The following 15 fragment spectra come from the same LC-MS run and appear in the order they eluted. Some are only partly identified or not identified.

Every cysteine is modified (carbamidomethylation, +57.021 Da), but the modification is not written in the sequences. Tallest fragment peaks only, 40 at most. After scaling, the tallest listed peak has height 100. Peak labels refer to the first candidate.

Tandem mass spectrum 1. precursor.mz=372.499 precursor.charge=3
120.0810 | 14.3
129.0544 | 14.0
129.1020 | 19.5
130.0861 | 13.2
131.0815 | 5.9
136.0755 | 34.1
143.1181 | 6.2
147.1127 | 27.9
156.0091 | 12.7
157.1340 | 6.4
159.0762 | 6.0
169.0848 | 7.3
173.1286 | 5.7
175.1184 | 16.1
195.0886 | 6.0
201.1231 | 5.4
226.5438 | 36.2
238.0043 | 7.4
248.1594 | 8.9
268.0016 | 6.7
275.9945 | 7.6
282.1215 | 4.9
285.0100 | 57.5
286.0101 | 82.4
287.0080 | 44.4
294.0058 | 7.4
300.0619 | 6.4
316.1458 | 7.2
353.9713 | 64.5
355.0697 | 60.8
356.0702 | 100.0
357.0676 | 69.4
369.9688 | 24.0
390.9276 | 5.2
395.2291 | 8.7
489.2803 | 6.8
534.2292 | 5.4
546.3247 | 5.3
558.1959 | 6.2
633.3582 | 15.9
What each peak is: 136.0755: imm(Y), 147.1127: y1, 129.1020: y1-H2O, 120.0810: imm(F), 130.0861: y1-NH3, 248.1594: y2, 395.2291: y3, 558.1959: b5, 195.0886: b2, 282.1215: b3
Ranking:
- GHSM[+15.9949]EYFTK - 90%
Monoisotopic mass: 1114.4753 Da
Backbone bonds with an ion: 6 of 8

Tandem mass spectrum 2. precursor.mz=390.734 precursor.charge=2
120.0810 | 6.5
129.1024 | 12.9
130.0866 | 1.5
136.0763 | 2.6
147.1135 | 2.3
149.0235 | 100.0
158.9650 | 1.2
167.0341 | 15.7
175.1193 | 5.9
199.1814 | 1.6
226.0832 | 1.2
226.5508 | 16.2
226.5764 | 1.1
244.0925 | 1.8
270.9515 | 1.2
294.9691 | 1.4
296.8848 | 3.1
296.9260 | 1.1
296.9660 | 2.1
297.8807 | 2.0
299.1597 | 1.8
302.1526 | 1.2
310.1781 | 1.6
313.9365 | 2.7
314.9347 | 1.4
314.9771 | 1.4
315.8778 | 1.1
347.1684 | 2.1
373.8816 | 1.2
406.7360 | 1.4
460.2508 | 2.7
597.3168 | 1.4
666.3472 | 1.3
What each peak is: 129.1024: y1-H2O, 120.0810: imm(F), 147.1135: y1, 130.0866: y1-NH3
Ranking:
- KIFSTGK - 60%

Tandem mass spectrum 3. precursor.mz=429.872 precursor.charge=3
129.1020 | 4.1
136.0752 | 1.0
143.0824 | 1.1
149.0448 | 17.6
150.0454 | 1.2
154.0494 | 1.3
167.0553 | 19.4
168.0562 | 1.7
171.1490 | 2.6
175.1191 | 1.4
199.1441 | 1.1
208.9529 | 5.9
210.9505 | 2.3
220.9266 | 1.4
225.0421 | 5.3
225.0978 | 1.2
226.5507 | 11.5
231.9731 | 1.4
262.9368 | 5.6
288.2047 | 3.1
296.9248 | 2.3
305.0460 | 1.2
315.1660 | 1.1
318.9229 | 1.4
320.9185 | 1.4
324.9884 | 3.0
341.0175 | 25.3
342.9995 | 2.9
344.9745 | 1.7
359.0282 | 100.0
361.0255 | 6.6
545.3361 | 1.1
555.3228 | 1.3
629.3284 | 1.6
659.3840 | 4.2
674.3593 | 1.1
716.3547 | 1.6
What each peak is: 288.2047: y2, 629.3284: y5, 716.3547: y6, 175.1191: y1, 315.1660: y5^2
Ranking:
- SM[+15.9949]ISHSPEDLR - 90%
Monoisotopic mass: 1286.5925 Da
Backbone bonds with an ion: 4 of 10

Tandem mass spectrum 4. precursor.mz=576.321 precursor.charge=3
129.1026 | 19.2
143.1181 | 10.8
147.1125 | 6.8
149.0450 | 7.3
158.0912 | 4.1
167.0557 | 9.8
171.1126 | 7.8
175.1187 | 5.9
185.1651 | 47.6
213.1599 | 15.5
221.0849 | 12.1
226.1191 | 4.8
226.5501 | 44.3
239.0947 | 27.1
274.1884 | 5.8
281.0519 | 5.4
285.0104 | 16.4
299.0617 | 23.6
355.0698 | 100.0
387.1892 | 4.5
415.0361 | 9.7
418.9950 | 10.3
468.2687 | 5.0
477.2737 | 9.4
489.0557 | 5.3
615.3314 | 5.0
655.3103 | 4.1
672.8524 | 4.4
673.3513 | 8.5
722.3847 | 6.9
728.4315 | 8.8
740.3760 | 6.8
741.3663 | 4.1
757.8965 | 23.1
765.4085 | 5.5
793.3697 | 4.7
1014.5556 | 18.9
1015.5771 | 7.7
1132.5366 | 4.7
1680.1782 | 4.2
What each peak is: 185.1651: a2, 757.8965: y14^2, 129.1026: y1-H2O, 1014.5556: y9, 213.1599: b2, 722.3847: y13^2, 147.1125: y1, 615.3314: y11^2, 387.1892: internal AVDT, 672.8524: y12^2
Ranking:
- VIAVDTNPGKEAWAKK - 90%
Monoisotopic mass: 1725.9414 Da
Backbone bonds with an ion: 6 of 15

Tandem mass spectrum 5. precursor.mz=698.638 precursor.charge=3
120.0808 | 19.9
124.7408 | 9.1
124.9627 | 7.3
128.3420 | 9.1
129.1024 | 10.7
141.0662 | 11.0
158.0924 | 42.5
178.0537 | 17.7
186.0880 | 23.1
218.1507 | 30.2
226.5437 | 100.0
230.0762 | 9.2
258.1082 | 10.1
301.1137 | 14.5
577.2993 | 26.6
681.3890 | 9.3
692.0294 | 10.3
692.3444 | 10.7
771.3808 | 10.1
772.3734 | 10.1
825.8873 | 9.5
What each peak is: 158.0924: a2, 218.1507: y2, 577.2993: y5, 186.0880: b2, 120.0808: imm(F), 301.1137: internal AND, 129.1024: y1-H2O, 258.1082: internal DAA, 771.3808: y7
Ranking:
- NANDAAFAQSAM[+15.9949]DGHPFDAK - 60%

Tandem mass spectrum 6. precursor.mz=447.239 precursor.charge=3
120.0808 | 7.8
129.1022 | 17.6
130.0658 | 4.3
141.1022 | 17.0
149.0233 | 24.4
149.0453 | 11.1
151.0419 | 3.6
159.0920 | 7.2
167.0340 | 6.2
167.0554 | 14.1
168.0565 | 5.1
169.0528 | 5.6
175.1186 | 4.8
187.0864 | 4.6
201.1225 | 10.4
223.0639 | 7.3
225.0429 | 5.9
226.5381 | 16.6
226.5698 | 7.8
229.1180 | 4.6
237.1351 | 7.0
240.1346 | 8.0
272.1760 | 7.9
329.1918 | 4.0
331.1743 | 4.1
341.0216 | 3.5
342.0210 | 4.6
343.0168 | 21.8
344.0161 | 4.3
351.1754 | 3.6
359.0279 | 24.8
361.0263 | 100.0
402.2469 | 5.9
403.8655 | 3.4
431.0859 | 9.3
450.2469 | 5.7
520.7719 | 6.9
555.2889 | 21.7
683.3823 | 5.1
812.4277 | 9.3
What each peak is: 555.2889: y5, 812.4277: y7, 159.0920: imm(W), 520.7719: y9^2, 683.3823: y6, 175.1186: y1, 329.1918: y3
Ranking:
- LWDIEKPEGPR - 90%
Monoisotopic mass: 1338.6932 Da
Backbone bonds with an ion: 6 of 10

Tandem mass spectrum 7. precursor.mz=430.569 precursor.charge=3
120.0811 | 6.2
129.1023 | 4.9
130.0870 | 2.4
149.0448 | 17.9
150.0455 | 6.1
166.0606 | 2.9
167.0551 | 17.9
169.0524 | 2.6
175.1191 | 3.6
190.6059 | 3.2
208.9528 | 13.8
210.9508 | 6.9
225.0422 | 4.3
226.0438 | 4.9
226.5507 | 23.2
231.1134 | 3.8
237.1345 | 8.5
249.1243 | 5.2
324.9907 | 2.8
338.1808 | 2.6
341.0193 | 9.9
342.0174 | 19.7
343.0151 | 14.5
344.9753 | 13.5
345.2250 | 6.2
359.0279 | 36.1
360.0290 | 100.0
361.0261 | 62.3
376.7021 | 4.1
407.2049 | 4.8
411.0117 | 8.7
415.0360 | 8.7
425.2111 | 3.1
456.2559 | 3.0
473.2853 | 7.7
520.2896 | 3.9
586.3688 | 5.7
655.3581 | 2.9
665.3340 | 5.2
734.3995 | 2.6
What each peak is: 237.1345: b2, 120.0811: imm(F), 129.1023: y1-H2O, 407.2049: b4-H2O, 376.7021: y6^2, 520.2896: b5-H2O, 425.2111: b4, 655.3581: y5, 734.3995: y6-H2O, 338.1808: b3, 130.0870: y1-NH3
Ranking:
- VHTSLPTFM[+15.9949]LK - 90%
Monoisotopic mass: 1288.6849 Da
Backbone bonds with an ion: 5 of 10

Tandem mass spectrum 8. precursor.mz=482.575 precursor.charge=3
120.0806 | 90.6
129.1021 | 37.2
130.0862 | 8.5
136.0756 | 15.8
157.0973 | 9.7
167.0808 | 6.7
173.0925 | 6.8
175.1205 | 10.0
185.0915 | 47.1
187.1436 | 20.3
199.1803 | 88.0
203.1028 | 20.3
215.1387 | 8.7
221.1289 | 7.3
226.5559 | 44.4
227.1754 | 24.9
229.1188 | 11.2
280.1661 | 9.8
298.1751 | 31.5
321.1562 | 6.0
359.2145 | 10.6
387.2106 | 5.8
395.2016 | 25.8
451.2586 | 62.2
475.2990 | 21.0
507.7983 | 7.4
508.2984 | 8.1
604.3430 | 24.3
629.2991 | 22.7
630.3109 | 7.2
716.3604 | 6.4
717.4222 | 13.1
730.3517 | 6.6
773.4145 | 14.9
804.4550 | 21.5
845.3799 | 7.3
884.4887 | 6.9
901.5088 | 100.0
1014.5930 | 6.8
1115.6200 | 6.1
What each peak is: 120.0806: imm(F), 395.2016: y3, 629.2991: y5, 136.0756: imm(Y), 359.2145: b3, 175.1205: y1, 845.3799: y7, 730.3517: y6, 716.3604: b6, 321.1562: y2-NH3
Ranking:
- MKVEIDTFSGYR - 99%
Monoisotopic mass: 1444.7021 Da
Backbone bonds with an ion: 6 of 11
Looks chimeric with: LLTTLPSLEATRK, charge 3, m/z 481.62; its peaks: 227.1754: b2, 475.2990: y4, 604.3430: y5, 717.4222: y6, 804.4550: y7, 901.5088: y8, 1014.5930: y9

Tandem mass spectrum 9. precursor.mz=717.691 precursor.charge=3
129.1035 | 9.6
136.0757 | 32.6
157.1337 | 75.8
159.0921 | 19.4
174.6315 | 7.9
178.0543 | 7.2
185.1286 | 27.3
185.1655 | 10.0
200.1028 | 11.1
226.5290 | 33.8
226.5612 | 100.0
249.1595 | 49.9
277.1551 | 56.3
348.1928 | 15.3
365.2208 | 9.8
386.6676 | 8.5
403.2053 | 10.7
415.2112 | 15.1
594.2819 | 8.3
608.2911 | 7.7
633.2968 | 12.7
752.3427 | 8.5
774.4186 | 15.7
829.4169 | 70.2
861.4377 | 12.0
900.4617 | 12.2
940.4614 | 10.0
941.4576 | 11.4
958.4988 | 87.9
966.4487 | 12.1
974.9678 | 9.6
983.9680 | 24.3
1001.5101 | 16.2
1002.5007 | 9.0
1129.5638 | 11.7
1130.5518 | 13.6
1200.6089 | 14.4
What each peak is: 157.1337: a2, 829.4169: y8, 185.1286: b2, 983.9680: y19^2, 159.0921: imm(W), 1001.5101: y10, 415.2112: y8^2, 1200.6089: y12, 900.4617: y9, 1129.5638: y11, 403.2053: y4, 940.4614: y18^2, 974.9678: y19-H2O^2
Ranking:
- ALSGAWLDHAQTAPTLDNGGR - 90%
Monoisotopic mass: 2150.0505 Da
Backbone bonds with an ion: 8 of 20

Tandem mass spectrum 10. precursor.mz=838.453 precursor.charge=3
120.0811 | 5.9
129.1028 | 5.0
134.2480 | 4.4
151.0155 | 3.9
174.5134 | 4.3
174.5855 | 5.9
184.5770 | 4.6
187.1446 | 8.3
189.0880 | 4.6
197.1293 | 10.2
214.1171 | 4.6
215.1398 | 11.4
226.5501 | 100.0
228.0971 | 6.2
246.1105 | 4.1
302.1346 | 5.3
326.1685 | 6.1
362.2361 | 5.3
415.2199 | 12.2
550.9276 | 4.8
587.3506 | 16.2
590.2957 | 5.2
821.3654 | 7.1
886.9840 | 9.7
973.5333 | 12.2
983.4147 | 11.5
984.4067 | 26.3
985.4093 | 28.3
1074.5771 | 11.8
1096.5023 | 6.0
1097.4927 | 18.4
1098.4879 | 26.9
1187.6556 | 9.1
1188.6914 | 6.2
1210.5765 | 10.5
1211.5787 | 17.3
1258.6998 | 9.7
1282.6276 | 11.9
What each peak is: 587.3506: y5, 415.2199: b4, 973.5333: y9, 1074.5771: y10, 215.1398: b2, 197.1293: b2-H2O, 1258.6998: y12, 886.9840: y17^2, 1187.6556: y11, 187.1446: a2, 326.1685: b3-H2O, 362.2361: y3, 302.1346: internal TEA, 129.1028: y1-H2O
Ranking:
- LTEAINVSIDQAALTGESLPQSKK - 90%
Monoisotopic mass: 2512.3384 Da
Backbone bonds with an ion: 9 of 23

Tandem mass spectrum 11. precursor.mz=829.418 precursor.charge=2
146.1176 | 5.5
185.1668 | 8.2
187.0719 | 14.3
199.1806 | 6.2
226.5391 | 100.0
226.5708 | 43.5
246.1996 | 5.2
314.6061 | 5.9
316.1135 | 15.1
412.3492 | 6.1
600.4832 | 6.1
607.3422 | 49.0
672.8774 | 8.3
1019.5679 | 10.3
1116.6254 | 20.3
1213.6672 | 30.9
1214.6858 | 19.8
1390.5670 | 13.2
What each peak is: 607.3422: y11^2, 1213.6672: y11, 1116.6254: y10, 316.1135: b3, 187.0719: b2, 1019.5679: y9
Ranking:
- [+42.0106]-SGEEPPSTDIITLTR - 90%
Monoisotopic mass: 1656.8206 Da
Backbone bonds with an ion: 5 of 14

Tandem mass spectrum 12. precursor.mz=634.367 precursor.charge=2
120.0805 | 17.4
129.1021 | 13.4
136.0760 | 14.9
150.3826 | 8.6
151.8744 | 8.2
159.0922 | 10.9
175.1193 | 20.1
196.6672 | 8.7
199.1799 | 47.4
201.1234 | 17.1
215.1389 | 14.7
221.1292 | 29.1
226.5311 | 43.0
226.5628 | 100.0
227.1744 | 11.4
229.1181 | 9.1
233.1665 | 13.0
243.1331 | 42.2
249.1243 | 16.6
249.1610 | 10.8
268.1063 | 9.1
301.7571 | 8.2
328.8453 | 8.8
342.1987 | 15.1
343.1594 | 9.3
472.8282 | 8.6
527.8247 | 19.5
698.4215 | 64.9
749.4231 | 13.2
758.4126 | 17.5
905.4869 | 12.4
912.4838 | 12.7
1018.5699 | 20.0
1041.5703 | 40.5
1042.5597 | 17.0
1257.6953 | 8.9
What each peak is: 698.4215: y6, 199.1799: a2, 1041.5703: y9, 175.1193: y1, 342.1987: b3, 227.1744: b2
Ranking:
- LLDIDPIEIAR - 90%
Monoisotopic mass: 1266.7184 Da
Backbone bonds with an ion: 4 of 10

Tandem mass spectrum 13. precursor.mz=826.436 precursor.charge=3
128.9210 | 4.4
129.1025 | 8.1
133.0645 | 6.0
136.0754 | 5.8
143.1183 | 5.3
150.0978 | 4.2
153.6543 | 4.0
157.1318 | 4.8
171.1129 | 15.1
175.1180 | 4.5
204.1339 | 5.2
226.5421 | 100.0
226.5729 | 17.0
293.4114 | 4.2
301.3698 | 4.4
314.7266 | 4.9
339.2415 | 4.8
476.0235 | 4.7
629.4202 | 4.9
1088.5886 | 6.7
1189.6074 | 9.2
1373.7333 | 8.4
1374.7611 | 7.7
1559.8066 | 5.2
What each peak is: 171.1129: b2, 1189.6074: y11, 1373.7333: y13, 129.1025: y1-H2O, 1088.5886: y10, 136.0754: imm(Y), 143.1183: a2, 204.1339: y2
Ranking:
- VAILDDYQSVALTSADWSPLKGK - 60%

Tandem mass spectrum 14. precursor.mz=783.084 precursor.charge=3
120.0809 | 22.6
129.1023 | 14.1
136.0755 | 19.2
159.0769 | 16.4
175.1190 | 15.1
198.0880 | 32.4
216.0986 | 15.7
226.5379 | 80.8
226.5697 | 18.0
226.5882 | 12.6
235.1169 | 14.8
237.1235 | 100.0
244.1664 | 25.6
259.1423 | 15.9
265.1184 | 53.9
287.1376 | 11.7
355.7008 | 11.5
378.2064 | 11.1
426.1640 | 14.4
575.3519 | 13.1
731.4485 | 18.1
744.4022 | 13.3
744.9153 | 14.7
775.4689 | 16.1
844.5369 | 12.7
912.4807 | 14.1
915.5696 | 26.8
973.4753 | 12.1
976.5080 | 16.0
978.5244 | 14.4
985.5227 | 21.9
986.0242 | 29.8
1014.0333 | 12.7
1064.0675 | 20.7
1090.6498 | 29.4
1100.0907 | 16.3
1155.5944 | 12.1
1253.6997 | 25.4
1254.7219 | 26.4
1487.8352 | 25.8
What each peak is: 237.1235: a2, 265.1184: b2, 986.0242: y17^2 M+1, 1090.6498: y10, 1487.8352: y13, 1253.6997: y11, 120.0809: imm(F), 985.5227: y17^2, 136.0755: imm(Y), 775.4689: y7, 976.5080: y17-H2O^2, 175.1190: y1, 235.1169: internal PH, 575.3519: y5, 378.2064: b3
Ranking:
- TYLFTYAPHYTTLSLSLLSR - 90%
Monoisotopic mass: 2346.2260 Da
Backbone bonds with an ion: 8 of 19

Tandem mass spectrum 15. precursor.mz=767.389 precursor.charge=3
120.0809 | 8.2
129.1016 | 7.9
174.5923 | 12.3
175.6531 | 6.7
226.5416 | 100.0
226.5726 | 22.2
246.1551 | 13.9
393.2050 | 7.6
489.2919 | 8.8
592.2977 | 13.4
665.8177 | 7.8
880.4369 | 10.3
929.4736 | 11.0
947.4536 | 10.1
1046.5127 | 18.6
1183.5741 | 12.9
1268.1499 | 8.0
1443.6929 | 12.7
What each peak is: 1046.5127: y10, 246.1551: y2, 592.2977: y11^2, 1183.5741: y11, 929.4736: y17^2, 947.4536: y9, 120.0809: imm(F), 665.8177: y12^2
Ranking:
- ASNGLVDTVLFHVDALTGEDAR - 90%
Monoisotopic mass: 2299.1444 Da
Backbone bonds with an ion: 6 of 21

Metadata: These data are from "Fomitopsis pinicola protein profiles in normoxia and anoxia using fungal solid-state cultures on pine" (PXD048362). The sample is from Fomitopsis pinicola. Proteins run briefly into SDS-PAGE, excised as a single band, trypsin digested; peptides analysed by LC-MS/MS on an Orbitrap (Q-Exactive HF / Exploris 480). The digest was prepared with trypsin. Recorded on Orbitrap Exploris 480.